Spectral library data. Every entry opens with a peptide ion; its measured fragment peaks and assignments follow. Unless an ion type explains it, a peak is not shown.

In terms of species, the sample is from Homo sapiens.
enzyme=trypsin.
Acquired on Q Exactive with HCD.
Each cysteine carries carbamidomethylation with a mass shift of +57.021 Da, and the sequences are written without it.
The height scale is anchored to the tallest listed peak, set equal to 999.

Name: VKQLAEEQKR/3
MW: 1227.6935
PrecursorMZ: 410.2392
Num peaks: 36
101.07 107 imm. Q
102.06 164 imm. E
175.12 422 y1+
201.09 127 int(AE)
207.63 132 y3-NH3++
211.14 52 b2-NH3+
214.15 260 int(QL-CO)
228.17 119 b2+
242.15 108 int(QL)
271.66 150 y4-H2O++
303.21 133 y2+
313.19 54 int(QLA)
336.18 151 y5-H2O++
345.18 93 y5++
356.23 76 b3+
377.22 189 y9+++
380.70 288 y6++
414.25 64 y3-NH3+
431.27 314 y3+
437.24 226 y7++
492.27 832 y8-H2O++
492.76 943 y8-NH3++
501.27 173 y8++
542.30 59 y4-H2O+
543.29 51 y4-NH3+
556.81 92 y9-NH3++
560.31 523 y4+
565.32 408 y9++
671.35 87 y5-H2O+
689.36 557 y5+
742.38 58 y6-H2O+
743.37 56 y6-NH3+
760.39 999 y6+
873.48 455 y7+
984.51 65 y8-NH3+
1001.54 158 y8+
Conf.: 99%